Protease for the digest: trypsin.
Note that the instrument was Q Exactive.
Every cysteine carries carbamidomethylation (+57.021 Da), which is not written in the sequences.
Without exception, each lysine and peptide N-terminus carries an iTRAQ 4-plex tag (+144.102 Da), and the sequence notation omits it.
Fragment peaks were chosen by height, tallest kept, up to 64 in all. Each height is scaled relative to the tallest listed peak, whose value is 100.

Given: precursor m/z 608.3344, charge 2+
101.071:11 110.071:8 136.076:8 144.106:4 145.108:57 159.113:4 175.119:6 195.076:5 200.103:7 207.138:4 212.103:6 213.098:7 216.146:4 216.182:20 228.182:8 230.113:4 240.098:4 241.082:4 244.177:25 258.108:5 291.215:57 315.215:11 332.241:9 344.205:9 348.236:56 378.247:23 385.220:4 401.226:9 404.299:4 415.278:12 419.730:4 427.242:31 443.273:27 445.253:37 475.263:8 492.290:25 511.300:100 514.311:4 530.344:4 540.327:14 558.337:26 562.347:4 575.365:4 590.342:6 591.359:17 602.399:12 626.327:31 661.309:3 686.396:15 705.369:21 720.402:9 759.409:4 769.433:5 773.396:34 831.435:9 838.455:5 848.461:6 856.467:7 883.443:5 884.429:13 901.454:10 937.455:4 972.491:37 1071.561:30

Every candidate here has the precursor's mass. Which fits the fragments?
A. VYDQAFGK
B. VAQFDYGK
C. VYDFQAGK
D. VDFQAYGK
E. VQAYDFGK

Which one? B, VAQFDYGK.

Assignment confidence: 0.99
Peak annotations: 291.215 = y1 +K; 348.236 = y2 +G; 511.300 = y3 +Y; 626.327 = y4 +D; 773.396 = y5 +F; 901.454 = y6 +Q; 972.491 = y7 +A; 244.177 = b1 +V; 315.215 = b2 +A; 443.273 = b3 +Q; 590.342 = b4 +F; 705.369 = b5 +D; 883.443 = y6-H2O; 884.429 = y6-NH3; 216.182 = a1; 415.278 = a3; 562.347 = a4; 200.103 = internal AQ; 101.071 = imm Q; 136.076 = imm Y; 145.108 = whole tag